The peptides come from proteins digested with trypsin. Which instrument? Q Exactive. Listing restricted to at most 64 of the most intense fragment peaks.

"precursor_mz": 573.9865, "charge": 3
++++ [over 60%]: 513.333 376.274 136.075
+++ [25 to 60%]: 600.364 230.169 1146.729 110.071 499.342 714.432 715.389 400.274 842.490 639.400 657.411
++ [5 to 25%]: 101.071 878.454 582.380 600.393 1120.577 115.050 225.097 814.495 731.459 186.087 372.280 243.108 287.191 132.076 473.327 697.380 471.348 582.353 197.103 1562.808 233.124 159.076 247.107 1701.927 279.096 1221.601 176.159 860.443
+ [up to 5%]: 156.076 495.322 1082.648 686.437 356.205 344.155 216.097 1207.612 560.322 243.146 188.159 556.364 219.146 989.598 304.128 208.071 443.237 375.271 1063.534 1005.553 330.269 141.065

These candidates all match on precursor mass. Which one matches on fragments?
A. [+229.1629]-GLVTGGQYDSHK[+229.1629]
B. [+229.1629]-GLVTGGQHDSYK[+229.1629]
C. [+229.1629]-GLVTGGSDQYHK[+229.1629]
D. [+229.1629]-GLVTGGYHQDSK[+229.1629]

Option A. The b and y ion matches total 17 for A, 12 for B, 12 for C and 10 for D.

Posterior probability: 99%
What each peak is: y2 513.33, y1 376.27, imm. Y 136.08, y3 600.36, intact tag 230.17, imm. H 110.07, b3 499.34, b6 714.43, y4 715.39, b2 400.27, b7 842.49, b5-H2O 639.40, b5 657.41, imm. Q 101.07, y5 878.45, b4-H2O 582.38, b4 600.39, b9 1120.58, int(GG) 115.05, int(SH) 225.10, a7 814.50, int(GQ) 186.09, a2 372.28, int(GGQ) 243.11, b1 287.19, y4-H2O 697.38, a3 471.35, y3-H2O 582.35, int(SH-CO) 197.10, int(TG) 159.08, int(YD) 279.10, y9 1221.60, y5-H2O 860.44, y2-H2O 495.32, a6 686.44, int(TGGQ) 344.16, int(TGG) 216.10, b10 1207.61, y7 1063.53, b8 1005.55, int(TG-H2O) 141.07